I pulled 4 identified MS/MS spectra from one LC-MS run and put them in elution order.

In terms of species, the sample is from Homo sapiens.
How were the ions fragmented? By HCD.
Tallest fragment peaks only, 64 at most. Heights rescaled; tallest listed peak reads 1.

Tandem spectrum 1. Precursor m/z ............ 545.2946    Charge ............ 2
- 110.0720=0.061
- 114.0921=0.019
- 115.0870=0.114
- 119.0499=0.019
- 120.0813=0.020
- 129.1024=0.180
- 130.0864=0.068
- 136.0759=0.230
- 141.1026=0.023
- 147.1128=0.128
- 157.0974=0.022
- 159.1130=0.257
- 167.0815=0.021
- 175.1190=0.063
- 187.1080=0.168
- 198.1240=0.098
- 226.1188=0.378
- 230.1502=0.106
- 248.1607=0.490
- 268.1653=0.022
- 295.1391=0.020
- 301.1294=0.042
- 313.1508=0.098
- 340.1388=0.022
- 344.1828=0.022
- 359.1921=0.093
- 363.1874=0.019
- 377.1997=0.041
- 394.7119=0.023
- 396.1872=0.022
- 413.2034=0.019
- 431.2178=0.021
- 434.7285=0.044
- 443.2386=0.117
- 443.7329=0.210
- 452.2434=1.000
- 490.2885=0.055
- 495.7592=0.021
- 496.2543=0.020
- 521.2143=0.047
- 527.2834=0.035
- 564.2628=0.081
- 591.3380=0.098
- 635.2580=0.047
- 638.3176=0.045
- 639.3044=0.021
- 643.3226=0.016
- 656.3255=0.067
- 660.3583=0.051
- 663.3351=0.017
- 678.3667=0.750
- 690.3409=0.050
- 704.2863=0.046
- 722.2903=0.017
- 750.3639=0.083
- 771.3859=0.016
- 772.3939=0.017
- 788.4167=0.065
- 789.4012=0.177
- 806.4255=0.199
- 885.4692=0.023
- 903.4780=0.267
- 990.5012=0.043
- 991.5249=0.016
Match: VSPQSTLETK
Estimated probability: 0.99
Modifications: none
Formula: C46H80N12O18
Monoisotopic mass: 1088.5714 Da
Mass error: +3.0 ppm
Explained intensity: 79%
Matched peaks: 129.1024 = y1-H2O, 130.0864 = y1-NH3, 147.1128 = y1, 159.1130 = a2, 187.1080 = b2, 198.1240 = internal PQ-CO, 226.1188 = internal PQ, 230.1502 = y2-H2O, 248.1607 = y2, 295.1391 = internal SPQ-H2O, 313.1508 = internal SPQ, 344.1828 = internal TLE, 359.1921 = y3-H2O, 377.1997 = y3, 394.7119 = y7-H2O^2, 443.2386 = y8-H2O^2, 443.7329 = y8-NH3^2, 452.2434 = y8^2, 490.2885 = y4, 495.7592 = y9^2, 527.2834 = internal PQSTL, 591.3380 = y5, 656.3255 = internal PQSTLE, 660.3583 = y6-H2O, 678.3667 = y6, 788.4167 = y7-H2O, 789.4012 = y7-NH3, 806.4255 = y7, 885.4692 = y8-H2O, 903.4780 = y8

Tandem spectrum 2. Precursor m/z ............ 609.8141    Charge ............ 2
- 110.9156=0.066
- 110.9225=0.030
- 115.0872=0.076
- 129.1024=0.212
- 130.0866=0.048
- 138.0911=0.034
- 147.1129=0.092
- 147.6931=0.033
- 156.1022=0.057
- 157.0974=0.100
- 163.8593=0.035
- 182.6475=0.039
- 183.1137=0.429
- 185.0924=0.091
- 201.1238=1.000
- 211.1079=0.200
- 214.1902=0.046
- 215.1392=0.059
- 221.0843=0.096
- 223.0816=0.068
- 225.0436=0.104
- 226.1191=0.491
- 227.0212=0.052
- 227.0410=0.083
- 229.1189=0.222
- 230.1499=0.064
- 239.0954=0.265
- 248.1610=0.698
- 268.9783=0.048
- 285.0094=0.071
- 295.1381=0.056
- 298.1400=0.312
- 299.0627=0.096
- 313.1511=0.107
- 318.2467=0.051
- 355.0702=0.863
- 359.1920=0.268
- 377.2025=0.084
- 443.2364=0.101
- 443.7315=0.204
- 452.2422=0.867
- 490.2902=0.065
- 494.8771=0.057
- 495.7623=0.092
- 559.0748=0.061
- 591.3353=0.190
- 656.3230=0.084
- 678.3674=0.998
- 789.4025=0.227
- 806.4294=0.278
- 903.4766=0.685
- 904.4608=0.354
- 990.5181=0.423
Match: EVSPQSTLETK
Estimated probability: 0.99
Modifications: none
Formula: C51H87N13O21
Monoisotopic mass: 1217.6139 Da
Mass error: -0.2 ppm
Explained intensity: 73%
Matched peaks: 129.1024 = y1-H2O, 130.0866 = y1-NH3, 147.1129 = y1, 157.0974 = internal SP-CO, 185.0924 = internal SP, 201.1238 = a2, 211.1079 = b2-H2O, 215.1392 = internal TL, 226.1191 = internal PQ, 229.1189 = b2, 230.1499 = y2-H2O, 248.1610 = y2, 295.1381 = internal SPQ-H2O, 298.1400 = b3-H2O, 313.1511 = internal SPQ, 359.1920 = y3-H2O, 377.2025 = y3, 443.2364 = y8-H2O^2, 443.7315 = y8-NH3^2, 452.2422 = y8^2, 490.2902 = y4, 495.7623 = y9^2, 591.3353 = y5, 656.3230 = internal PQSTLE, 678.3674 = y6, 789.4025 = y7-NH3, 806.4294 = y7, 903.4766 = y8, 990.5181 = y9

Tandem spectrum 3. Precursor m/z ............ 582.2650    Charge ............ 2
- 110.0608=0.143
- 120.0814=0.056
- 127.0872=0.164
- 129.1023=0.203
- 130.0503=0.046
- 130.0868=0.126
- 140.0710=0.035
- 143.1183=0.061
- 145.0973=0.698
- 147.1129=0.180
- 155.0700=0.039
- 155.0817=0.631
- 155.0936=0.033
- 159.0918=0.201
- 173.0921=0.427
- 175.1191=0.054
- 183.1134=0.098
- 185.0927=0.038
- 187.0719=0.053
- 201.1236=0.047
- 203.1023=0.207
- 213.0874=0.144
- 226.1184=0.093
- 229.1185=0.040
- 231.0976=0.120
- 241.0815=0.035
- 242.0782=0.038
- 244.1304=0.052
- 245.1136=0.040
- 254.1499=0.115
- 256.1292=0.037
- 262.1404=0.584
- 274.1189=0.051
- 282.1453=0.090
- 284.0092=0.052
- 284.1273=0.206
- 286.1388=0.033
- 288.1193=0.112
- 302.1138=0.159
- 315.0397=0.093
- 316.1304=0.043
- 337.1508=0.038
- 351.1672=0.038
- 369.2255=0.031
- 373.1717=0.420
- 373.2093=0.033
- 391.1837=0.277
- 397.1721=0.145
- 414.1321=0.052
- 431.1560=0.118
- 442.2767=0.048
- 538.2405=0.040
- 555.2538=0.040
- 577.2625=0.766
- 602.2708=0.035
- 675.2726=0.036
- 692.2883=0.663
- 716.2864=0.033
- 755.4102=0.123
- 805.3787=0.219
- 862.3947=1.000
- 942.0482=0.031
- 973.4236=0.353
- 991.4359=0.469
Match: ATEGLDWEDK
Estimated probability: 0.99
Modifications: none
Formula: C50H74N12O20
Monoisotopic mass: 1162.5142 Da
Mass error: +1.0 ppm
Explained intensity: 81%
Matched peaks: 129.1023 = y1-H2O, 130.0868 = y1-NH3, 145.0973 = a2, 147.1129 = y1, 155.0817 = b2-H2O, 159.0918 = imm(W), 173.0921 = b2, 187.0719 = internal EG, 201.1236 = internal LD-CO, 203.1023 = internal TE-CO, 213.0874 = internal TE-H2O, 229.1185 = internal LD, 231.0976 = internal TE, 244.1304 = y2-H2O, 245.1136 = y2-NH3, 262.1404 = y2, 274.1189 = internal DW-CO, 284.1273 = b3-H2O, 286.1388 = internal GLD, 288.1193 = internal TEG, 302.1138 = internal DW, 316.1304 = internal WE, 373.1717 = y3-H2O, 391.1837 = y3, 431.1560 = internal DWE, 577.2625 = y4, 692.2883 = y5, 805.3787 = y6, 862.3947 = y7, 973.4236 = y8-H2O, 991.4359 = y8

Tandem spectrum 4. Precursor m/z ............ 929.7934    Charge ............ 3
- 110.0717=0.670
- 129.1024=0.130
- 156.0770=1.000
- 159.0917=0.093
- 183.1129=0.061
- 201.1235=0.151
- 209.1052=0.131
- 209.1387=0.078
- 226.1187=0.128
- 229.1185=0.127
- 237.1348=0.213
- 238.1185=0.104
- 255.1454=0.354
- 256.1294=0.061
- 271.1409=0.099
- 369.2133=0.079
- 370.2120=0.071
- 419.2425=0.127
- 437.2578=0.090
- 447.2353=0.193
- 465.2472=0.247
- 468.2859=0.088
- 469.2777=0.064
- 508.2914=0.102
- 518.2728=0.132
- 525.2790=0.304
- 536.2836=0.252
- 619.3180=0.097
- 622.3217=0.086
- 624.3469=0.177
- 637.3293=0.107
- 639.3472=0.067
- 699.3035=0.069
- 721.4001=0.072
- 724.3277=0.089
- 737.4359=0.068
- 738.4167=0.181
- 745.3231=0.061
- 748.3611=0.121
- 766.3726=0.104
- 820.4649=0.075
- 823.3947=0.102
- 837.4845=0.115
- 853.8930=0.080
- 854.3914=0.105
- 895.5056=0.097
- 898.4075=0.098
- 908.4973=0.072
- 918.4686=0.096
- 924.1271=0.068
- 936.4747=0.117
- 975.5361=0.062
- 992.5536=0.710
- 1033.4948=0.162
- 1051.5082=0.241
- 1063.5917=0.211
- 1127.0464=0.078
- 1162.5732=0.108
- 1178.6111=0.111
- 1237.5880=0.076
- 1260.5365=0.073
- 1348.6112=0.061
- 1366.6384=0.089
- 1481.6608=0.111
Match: EVVHATEGLDWEDKDAPGTLVGNVVH
Estimated probability: 0.99
Modifications: none
Formula: C122H187N33O42
Monoisotopic mass: 2786.3511 Da
Mass error: +2.6 ppm
Explained intensity: 82%
Matched peaks: 110.0717 = imm(H), 156.0770 = y1, 159.0917 = imm(W), 201.1235 = a2, 209.1052 = internal HA, 226.1187 = y4-NH3^2, 229.1185 = b2, 237.1348 = y2-H2O, 238.1185 = internal PGT-H2O, 255.1454 = y2, 256.1294 = internal PGT, 271.1409 = internal VGN, 369.2133 = internal PGTL, 370.2120 = internal VGNV, 447.2353 = b4-H2O, 465.2472 = b4, 468.2859 = internal PGTLV, 508.2914 = a5, 518.2728 = b5-H2O, 525.2790 = y5, 536.2836 = b5, 619.3180 = b6-H2O, 624.3469 = y6, 637.3293 = b6, 737.4359 = y7, 748.3611 = b7-H2O, 766.3726 = b7, 820.4649 = y8-H2O, 823.3947 = b8, 853.8930 = b15-H2O^2, 854.3914 = b15-H2O^2 isotope, 895.5056 = y9, 898.4075 = b16^2, 918.4686 = b9-H2O, 936.4747 = b9, 975.5361 = y10-NH3, 992.5536 = y10, 1033.4948 = b10-H2O, 1051.5082 = b10, 1063.5917 = y11, 1178.6111 = y12, 1237.5880 = b11, 1348.6112 = b12-H2O, 1366.6384 = b12, 1481.6608 = b13